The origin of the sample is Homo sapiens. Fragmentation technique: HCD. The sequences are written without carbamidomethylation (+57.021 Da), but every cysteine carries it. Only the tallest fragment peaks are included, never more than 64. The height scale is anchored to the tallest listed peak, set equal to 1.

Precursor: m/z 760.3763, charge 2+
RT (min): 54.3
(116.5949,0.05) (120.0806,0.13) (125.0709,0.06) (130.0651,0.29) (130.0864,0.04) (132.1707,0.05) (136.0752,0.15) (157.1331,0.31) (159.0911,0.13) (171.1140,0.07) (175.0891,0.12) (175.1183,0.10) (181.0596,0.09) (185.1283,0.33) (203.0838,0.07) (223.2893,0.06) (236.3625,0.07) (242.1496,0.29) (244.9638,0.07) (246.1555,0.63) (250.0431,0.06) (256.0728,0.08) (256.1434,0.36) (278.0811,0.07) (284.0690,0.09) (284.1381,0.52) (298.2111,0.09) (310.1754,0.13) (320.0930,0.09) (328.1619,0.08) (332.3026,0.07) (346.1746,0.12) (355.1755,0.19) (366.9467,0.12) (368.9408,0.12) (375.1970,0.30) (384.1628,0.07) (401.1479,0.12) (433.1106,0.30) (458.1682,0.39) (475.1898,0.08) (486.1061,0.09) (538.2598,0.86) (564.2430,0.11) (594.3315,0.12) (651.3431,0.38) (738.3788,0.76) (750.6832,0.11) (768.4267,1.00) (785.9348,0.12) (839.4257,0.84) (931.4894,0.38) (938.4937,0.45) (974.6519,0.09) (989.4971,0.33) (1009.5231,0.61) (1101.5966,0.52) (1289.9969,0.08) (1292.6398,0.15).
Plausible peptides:
* (ac)-NAPWAVTSLYEAR (prob. 99%)
Precursor mass error: -5.7 ppm
Explained intensity: 41%
Bonds covered: 10 of 12
From protein: Cholinesterase (BCHE, P06276)
Residues: 256-268
Observed mass: 1518.738 Da
Annotation: y1 +R at 175.1183 | y2 +A at 246.1555 | y3 +E at 375.1970 | y4 +Y at 538.2598 | y5 +L at 651.3431 | y6 +S at 738.3788 | y7 +T at 839.4257 | y8 +V at 938.4937 | y9 +A at 1009.5231 | y11 +PW at 1292.6398 | int(APW) at 355.1755 | Imm-Y at 136.0752 | Imm-W at 159.0911